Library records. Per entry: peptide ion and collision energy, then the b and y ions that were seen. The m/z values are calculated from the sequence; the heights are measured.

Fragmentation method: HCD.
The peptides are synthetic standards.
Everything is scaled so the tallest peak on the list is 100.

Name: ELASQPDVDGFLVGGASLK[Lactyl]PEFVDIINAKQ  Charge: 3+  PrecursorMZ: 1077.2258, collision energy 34
(147.0764 12.8%) (y1);
(243.1339 22.3%) (b2);
(275.1714 28.8%) (y2);
(314.1711 10.9%) (b3);
(346.2085 11.2%) (y3);
(401.2031 5.1%) (b4);
(460.2514 34.8%) (y4);
(529.2617 13.4%) (b5);
(573.3355 25.4%) (y5);
(637.3430 4.8%) (y11 2+);
(686.4196 13.8%) (y6);
(737.4010 4.1%) (y12 2+);
(741.3414 2.5%) (b7);
(801.4465 19.2%) (y7);
(840.4098 6.3%) (b8);
(900.5149 9.1%) (y8);
(955.4367 5.4%) (b9);
(979.5333 2.8%) (y18 2+);
(1012.4582 11.9%) (b10);
(1047.5834 12.0%) (y9);
(1159.5266 21.4%) (b11);
(1176.6259 5.9%) (y10);
(1272.6107 13.1%) (b12);
(1272.6289 13.1%) (b24 2+);
(1273.6787 100.0%) (y11);
(1371.6791 4.8%) (b13);
(1428.7006 1.8%) (b14);
(1473.7948 14.8%) (y12);
(1586.8788 3.2%) (y13);
(1673.9109 3.4%) (y14);
(1858.9908 2.1%) (y17)

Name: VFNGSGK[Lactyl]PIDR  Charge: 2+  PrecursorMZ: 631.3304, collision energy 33
(175.1190 30.4%) (y1);
(247.1441 23.0%) (b2);
(290.1459 7.4%) (y2);
(361.1870 1.7%) (b3);
(403.2299 2.8%) (y3);
(500.2827 75.7%) (y4);
(700.3988 9.8%) (y5);
(757.4203 45.5%) (y6);
(844.4523 26.9%) (y7);
(901.4738 62.7%) (y8);
(1015.5167 100.0%) (y9);
(1162.5851 9.7%) (y10)

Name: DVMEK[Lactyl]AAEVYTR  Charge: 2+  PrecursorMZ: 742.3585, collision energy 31
(175.1190 98.3%) (y1);
(215.1026 46.2%) (b2);
(276.1666 26.6%) (y2);
(346.1431 20.1%) (b3);
(405.2112 6.3%) (y7 2+);
(409.1917 3.1%) (b7 2+);
(439.2299 38.0%) (y3);
(473.7130 1.8%) (b8 2+);
(475.1857 14.4%) (b4);
(505.2693 8.1%) (y8 2+);
(523.2471 26.3%) (b9 2+);
(538.2984 33.3%) (y4);
(569.7906 5.6%) (y9 2+);
(655.3027 0.5%) (b11 2+);
(667.3409 25.3%) (y5);
(675.3018 8.6%) (b5);
(684.8450 2.4%) (y11 2+);
(738.3781 64.8%) (y6);
(809.4152 100.0%) (y7);
(817.3760 1.7%) (b7);
(1009.5313 37.6%) (y8);
(1045.4871 84.0%) (b9);
(1138.5739 26.7%) (y9);
(1208.5504 0.7%) (b10);
(1269.6144 21.4%) (y10);
(1368.6827 0.9%) (y11)

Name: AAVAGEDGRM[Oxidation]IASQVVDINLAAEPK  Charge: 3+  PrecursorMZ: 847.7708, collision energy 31
(143.0815 3.7%) (b2);
(147.1128 36.5%) (y1);
(187.1077 7.9%) (y3 2+);
(242.1499 5.9%) (b3);
(244.1656 67.5%) (y2);
(258.1448 5.7%) (y5 2+);
(313.1870 16.2%) (b4);
(370.2085 7.5%) (b5);
(373.2082 43.9%) (y3);
(414.2039 9.1%) (b9 2+);
(428.2504 6.9%) (y8 2+);
(444.2453 42.8%) (y4);
(487.7216 6.7%) (b10 2+);
(499.2511 15.2%) (b6);
(515.2824 28.4%) (y5);
(535.2980 8.6%) (y10 2+);
(614.2780 5.0%) (b7);
(623.2982 3.3%) (b13 2+);
(628.3665 10.9%) (y6);
(671.2995 1.7%) (b8);
(687.3275 0.8%) (b14 2+);
(742.4094 37.3%) (y7);
(784.4381 13.1%) (y15 2+);
(827.4006 8.4%) (b9);
(855.4935 100.0%) (y8);
(936.0064 9.6%) (y17 2+);
(957.4729 6.9%) (b19 2+);
(970.5204 84.8%) (y9);
(974.4360 12.2%) (b10);
(1014.0150 1.1%) (b20 2+);
(1049.5334 5.8%) (b21 2+);
(1069.5887 2.4%) (y10);
(1087.5200 1.8%) (b11);
(1149.5734 2.4%) (b23 2+)

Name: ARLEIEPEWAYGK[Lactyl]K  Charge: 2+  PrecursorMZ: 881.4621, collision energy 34
(147.1128 78.0%) (y1);
(228.1455 8.4%) (b2);
(347.2289 66.9%) (y2);
(404.2504 84.3%) (y3);
(470.2722 25.5%) (b4);
(567.3137 64.4%) (y4);
(583.3562 9.7%) (b5);
(638.3508 31.2%) (y5);
(712.3988 95.3%) (b6);
(824.4301 18.1%) (y6);
(938.4942 100.0%) (b8);
(953.4727 11.2%) (y7);
(1050.5255 49.6%) (y8);
(1124.5735 36.9%) (b9);
(1179.5681 12.9%) (y9);
(1195.6106 80.7%) (b10);
(1292.6521 13.3%) (y10);
(1358.6740 47.3%) (b11);
(1415.6954 52.5%) (b12);
(1615.8115 19.8%) (b13)

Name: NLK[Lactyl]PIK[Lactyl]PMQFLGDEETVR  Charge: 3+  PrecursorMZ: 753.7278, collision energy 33
(175.1190 70.0%) (y1);
(228.1343 21.9%) (b2);
(375.2350 10.4%) (y3);
(428.2504 100.0%) (b3);
(633.3203 20.8%) (y5);
(805.3687 80.2%) (y7);
(838.5033 13.1%) (b6);
(918.4527 41.5%) (y8);
(1065.5211 40.9%) (y9);
(1193.5797 15.0%) (y10);
(1421.6730 22.0%) (y12)

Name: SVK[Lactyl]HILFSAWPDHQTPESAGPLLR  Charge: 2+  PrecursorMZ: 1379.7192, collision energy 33
(175.1190 27.8%) (y1);
(387.2238 52.4%) (b3);
(524.2827 100.0%) (b4);
(637.3668 83.3%) (b5);
(713.4304 25.1%) (y7);
(750.4509 52.6%) (b6);
(897.5193 21.2%) (b7);
(939.5258 24.9%) (y9);
(984.5513 28.9%) (b8);
(1055.5884 25.0%) (b9);
(1305.6909 86.6%) (y12);
(1517.7706 96.3%) (y14);
(1703.8500 26.9%) (y15)

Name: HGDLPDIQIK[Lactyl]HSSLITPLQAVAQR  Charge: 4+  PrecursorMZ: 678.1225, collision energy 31
(175.1190 51.4%) (y1);
(195.0876 11.9%) (b2);
(212.1030 1.4%) (b4 2+);
(303.1775 23.6%) (y2);
(310.1146 12.1%) (b3);
(318.1428 1.2%) (b6 2+);
(336.6930 9.1%) (y6 2+);
(374.2146 44.5%) (y3);
(374.6848 6.6%) (b7 2+);
(393.2350 5.7%) (y7 2+);
(423.1987 42.4%) (b4);
(441.7614 47.7%) (y8 2+);
(473.2831 30.0%) (y4);
(492.2853 20.7%) (y9 2+);
(544.3202 81.3%) (y5);
(574.3283 0.4%) (y15 3+);
(576.3090 0.6%) (b15 3+);
(595.3142 10.4%) (b10 2+);
(609.9915 33.5%) (b16 3+);
(612.0230 3.2%) (y16 3+);
(635.2784 26.7%) (b6);
(663.8437 14.8%) (b11 2+);
(672.3787 100.0%) (y6);
(692.4039 1.3%) (y18 3+);
(707.3597 8.7%) (b12 2+);
(748.3624 11.2%) (b7);
(750.8757 44.8%) (b13 2+);
(785.4628 33.9%) (y7);
(807.4177 81.2%) (b14 2+);
(863.9598 31.2%) (b15 2+);
(876.4210 19.2%) (b8);
(882.5156 70.8%) (y8);
(914.4836 31.4%) (b16 2+);
(917.5309 0.8%) (y16 2+);
(983.5632 23.2%) (y9);
(989.5051 11.6%) (b9);
(1019.5520 7.2%) (b18 2+);
(1189.6212 6.6%) (b10);
(1209.7313 0.8%) (y11);
(1326.6801 2.7%) (b11)

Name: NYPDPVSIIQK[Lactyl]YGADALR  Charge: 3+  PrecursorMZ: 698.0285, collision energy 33
(175.1190 23.2%) (y1);
(278.1135 22.0%) (b2);
(288.2030 8.5%) (y2);
(359.2401 32.6%) (y3);
(375.1663 3.5%) (b3);
(383.1981 1.9%) (y7 2+);
(474.2671 11.0%) (y4);
(483.2562 3.0%) (y8 2+);
(490.1932 2.1%) (b4);
(545.3042 13.8%) (y5);
(547.2855 3.3%) (y9 2+);
(602.3256 96.1%) (y6);
(603.8275 1.5%) (y10 2+);
(686.3144 3.1%) (b6);
(765.3890 100.0%) (y7);
(773.3464 2.2%) (b7);
(801.9461 3.3%) (y14 2+);
(886.4305 7.6%) (b8);
(965.5051 55.8%) (y8);
(999.5146 2.2%) (b9);
(1093.5636 47.9%) (y9);
(1127.5731 3.5%) (b10);
(1206.6477 28.8%) (y10);
(1319.7318 6.0%) (y11);
(1327.6892 1.7%) (b11);
(1406.7638 17.9%) (y12);
(1505.8323 1.9%) (y13);
(1602.8850 3.3%) (y14)

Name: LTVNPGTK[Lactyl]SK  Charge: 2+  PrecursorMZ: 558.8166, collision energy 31
(147.1128 4.8%) (y1);
(215.1390 49.3%) (b2);
(234.1448 11.8%) (y2);
(314.2074 0.6%) (b3);
(345.1951 18.2%) (y6 2+);
(402.2165 3.5%) (y7 2+);
(428.2504 7.1%) (b4);
(434.2609 8.2%) (y3);
(525.3031 6.9%) (b5);
(535.3086 4.9%) (y4);
(592.3301 7.8%) (y5);
(689.3828 100.0%) (y6);
(803.4258 38.3%) (y7);
(902.4942 25.0%) (y8);
(1003.5419 9.4%) (y9)